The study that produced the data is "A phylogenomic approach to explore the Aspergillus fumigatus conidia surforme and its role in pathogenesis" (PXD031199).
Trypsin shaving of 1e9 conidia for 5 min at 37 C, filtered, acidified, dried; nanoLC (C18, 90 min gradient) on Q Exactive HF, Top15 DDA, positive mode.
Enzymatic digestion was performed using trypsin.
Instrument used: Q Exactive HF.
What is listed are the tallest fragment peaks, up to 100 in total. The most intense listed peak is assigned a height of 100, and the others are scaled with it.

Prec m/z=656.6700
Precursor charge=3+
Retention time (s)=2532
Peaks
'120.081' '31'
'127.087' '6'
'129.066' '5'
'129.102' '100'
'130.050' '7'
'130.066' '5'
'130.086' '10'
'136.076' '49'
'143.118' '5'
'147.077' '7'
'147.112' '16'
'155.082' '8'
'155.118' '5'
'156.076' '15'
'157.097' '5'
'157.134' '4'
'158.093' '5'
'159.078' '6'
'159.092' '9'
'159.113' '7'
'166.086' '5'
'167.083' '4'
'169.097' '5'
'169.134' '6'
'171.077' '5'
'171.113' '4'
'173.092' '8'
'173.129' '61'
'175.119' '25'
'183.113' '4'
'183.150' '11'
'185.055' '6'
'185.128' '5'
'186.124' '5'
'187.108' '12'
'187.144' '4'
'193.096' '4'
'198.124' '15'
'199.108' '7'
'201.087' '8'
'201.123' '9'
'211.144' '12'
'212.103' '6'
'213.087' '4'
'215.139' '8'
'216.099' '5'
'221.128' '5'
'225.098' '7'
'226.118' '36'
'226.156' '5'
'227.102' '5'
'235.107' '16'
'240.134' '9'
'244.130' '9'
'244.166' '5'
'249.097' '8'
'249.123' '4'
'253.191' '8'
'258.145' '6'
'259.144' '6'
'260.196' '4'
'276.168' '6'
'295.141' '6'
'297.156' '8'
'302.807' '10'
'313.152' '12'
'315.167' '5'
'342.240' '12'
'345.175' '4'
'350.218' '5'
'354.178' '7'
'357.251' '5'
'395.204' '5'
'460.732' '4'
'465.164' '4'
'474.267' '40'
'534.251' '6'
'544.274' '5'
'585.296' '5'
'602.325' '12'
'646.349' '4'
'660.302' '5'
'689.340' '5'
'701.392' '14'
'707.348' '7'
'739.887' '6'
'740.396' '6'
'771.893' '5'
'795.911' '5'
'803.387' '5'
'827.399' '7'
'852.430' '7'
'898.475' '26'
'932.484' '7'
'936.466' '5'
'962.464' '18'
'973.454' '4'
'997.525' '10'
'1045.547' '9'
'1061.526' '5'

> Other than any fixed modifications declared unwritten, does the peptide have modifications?
Yes. On the peptide: oxidation on M12.

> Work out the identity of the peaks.
- y1+ +R, 175.12
- y2+ +T, 276.17
- y4+ +PT, 474.27
- y5+ +Q, 602.33
- y6+ +V, 701.39
- y8+ +NM[Oxidation], 962.46
- y9+ +V, 1061.53
- y14++, 771.89
- b2+ +SL, 201.12
- y1-NH3+, 158.09
- y2-NH3+, 259.14
- y5-NH3+, 585.30
- y8-CH4SO+, 898.48
- y14-CH4SO++, 739.89
- y15-NH3++, 827.40
- y17-NH3++, 932.48
- b2-H2O+, 183.11
- a2+, 173.13
- int SVA-H2O, 240.13
- int SVA, 258.15
- int PQS-H2O, 295.14
- int QSV-H2O, 297.16
- int PQS, 313.15
- int QSV, 315.17
- int SVAS, 345.18
- int VASH, 395.20

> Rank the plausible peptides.
SLPQSVASHVNM[Oxidation]VQPTTR
How sure: secure
Next best: none

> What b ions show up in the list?
b2.

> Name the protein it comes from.
Tripeptidyl-peptidase sed2 (sed2, Q70J59, Aspergillus fumigatus), residues 157 to 174; the same sequence is also encoded elsewhere (other genes: 3).

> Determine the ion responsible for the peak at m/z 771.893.
That's y14++ at m/z 771.893, in other words the last 14 residues (SVASHVNMVQPTTR), charge 2+.